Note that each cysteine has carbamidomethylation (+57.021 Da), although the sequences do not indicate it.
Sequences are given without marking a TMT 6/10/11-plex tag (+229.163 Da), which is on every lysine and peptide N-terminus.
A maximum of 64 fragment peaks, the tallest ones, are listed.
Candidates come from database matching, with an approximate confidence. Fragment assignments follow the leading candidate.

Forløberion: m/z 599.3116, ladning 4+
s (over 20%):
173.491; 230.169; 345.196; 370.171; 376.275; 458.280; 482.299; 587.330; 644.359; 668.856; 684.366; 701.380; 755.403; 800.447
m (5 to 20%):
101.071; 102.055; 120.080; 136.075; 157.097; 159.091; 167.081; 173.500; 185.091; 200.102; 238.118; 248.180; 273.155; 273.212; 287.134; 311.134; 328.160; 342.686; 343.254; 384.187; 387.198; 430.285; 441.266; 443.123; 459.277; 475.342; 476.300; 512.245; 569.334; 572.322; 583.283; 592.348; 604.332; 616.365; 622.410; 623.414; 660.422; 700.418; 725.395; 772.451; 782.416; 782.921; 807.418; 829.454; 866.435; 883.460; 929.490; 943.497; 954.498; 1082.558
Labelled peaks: [(387.20, "y3"), (684.37, "y6"), (342.69, "y6²⁺"), (755.40, "y7"), (883.46, "y8"), (954.50, "y9"), (1082.56, "y10"), (345.20, "b1"), (458.28, "b2"), (644.36, "b3"), (701.38, "b4"), (800.45, "b5"), (929.49, "b6"), (370.17, "y3-NH3"), (866.44, "y8-NH3"), (430.29, "a2"), (616.37, "a3"), (772.45, "a5"), (157.10, "internal GV"), (167.08, "internal PS-H2O"), (185.09, "internal PS"), (200.10, "internal AQ"), (287.13, "internal SAQ"), (328.16, "internal AQQ"), (384.19, "internal PSAQ"), (512.25, "internal PSAQQ"), (583.28, "internal PSAQQA"), (101.07, "Imm-Q"), (102.06, "Imm-E"), (159.09, "Imm-W"), (230.17, "whole tag")]
Possible identities:
1) DIWGVEPSAQQAQAPSLPRD 99%
Monoisotopic mass: 2393.2178 Da
Precursor mass error: -0.2 ppm
Matched intensity: 60%
Bond coverage: 12 of 19
Residues whose order the peaks leave open: P7-Q10, P15-L17, P18-D20
Probably mixed in: AGTQIENIEEDFRNGLK [z=4] - y1 376.28, b3 459.28, b4 587.33, y4 660.42, b5 700.42, b6 829.45, b7 943.50

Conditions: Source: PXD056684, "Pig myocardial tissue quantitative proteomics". Source organism: Sus scrofa domesticus. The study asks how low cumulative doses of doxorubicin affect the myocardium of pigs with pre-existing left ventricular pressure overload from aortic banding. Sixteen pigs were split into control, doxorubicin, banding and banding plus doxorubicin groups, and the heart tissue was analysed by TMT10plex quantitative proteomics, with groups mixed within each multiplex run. Recorded for this sample: strain: Large White; material: myocardial tissue. Digestion protease: trypsin. Spectra were acquired by HCD fragmentation; the instrument was Orbitrap Fusion.